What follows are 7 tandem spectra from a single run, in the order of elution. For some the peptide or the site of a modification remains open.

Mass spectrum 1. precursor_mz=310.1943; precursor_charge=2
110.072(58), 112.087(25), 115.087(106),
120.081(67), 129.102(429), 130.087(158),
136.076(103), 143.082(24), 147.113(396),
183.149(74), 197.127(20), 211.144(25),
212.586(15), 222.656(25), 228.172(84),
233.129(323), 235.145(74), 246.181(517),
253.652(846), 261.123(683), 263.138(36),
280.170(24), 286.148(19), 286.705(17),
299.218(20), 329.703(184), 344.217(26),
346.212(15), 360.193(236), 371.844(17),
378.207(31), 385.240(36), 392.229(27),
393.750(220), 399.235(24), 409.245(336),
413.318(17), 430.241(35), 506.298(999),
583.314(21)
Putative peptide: no confident match

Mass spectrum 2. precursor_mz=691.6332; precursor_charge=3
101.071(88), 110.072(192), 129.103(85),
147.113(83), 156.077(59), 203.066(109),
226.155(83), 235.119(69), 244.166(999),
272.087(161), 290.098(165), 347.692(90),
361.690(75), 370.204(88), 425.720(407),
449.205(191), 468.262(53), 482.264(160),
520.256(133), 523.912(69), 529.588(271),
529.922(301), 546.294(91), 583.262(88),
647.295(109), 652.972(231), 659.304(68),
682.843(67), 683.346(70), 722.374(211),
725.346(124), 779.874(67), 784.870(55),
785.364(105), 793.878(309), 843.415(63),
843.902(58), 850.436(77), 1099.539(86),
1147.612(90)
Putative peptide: no reliable match

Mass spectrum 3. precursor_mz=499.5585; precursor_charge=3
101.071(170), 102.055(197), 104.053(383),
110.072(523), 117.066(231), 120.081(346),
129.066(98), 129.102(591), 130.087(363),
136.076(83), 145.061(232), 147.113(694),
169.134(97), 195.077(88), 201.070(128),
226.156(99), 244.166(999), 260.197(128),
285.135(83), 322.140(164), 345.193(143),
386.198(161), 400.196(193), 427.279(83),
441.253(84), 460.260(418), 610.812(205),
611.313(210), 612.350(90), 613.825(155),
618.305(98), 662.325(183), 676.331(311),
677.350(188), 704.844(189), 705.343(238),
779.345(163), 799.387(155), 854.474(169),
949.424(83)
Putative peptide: KEEM(+15.99)AKEM(+15.99)DPEK
Estimated probability: 30%
Other possibilities: n/a
Peak identities:
imm(E) 102.055
imm(M) 104.053
y1-H2O 129.102
y1-NH3 130.087
y1 147.113

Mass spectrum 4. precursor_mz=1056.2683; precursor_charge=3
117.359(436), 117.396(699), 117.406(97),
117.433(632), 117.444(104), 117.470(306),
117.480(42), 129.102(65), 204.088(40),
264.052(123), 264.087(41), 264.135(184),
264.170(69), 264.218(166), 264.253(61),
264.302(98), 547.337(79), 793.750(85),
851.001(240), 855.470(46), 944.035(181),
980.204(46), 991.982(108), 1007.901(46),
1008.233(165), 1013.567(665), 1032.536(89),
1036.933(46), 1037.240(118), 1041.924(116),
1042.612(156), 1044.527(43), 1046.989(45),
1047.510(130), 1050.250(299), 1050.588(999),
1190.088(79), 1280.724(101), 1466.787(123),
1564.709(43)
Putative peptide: unknown

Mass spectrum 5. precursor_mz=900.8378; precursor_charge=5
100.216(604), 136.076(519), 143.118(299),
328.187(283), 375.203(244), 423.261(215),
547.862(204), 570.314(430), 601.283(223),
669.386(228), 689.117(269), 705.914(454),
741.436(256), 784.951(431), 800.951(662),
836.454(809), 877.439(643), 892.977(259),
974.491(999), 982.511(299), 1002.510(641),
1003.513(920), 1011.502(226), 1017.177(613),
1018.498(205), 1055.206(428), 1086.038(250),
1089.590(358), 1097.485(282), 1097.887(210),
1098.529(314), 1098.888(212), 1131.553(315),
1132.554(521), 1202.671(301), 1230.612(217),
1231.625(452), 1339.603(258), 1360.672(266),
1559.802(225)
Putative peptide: unidentified

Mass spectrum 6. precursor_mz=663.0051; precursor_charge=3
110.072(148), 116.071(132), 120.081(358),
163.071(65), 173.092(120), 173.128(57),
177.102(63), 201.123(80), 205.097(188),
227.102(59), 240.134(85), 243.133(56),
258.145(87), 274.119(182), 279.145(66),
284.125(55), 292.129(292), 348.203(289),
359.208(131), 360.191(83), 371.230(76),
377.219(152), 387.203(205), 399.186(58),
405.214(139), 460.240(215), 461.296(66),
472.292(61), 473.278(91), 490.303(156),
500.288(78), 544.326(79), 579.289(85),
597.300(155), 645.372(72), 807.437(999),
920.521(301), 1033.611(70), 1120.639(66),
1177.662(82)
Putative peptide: unknown

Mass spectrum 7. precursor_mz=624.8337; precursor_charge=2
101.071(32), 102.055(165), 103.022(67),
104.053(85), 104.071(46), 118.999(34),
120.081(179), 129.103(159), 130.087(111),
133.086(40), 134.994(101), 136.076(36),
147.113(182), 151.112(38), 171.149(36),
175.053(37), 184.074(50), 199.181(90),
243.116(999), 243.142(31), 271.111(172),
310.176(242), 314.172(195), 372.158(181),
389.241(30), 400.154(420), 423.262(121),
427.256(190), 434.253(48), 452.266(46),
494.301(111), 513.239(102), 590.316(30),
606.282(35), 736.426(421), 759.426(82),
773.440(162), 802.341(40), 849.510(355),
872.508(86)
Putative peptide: unidentified

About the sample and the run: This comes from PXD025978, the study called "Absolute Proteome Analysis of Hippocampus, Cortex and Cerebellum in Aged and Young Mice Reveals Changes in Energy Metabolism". In terms of species, the sample is from Mus musculus. Sample conditions: strain: C57BL/10J; extract: SDS lysate, MED FASP LysC and trypsin digest. Proteolysis was carried out with trypsin. Peptides were fragmented with HCD and the spectra were recorded on Q Exactive HF.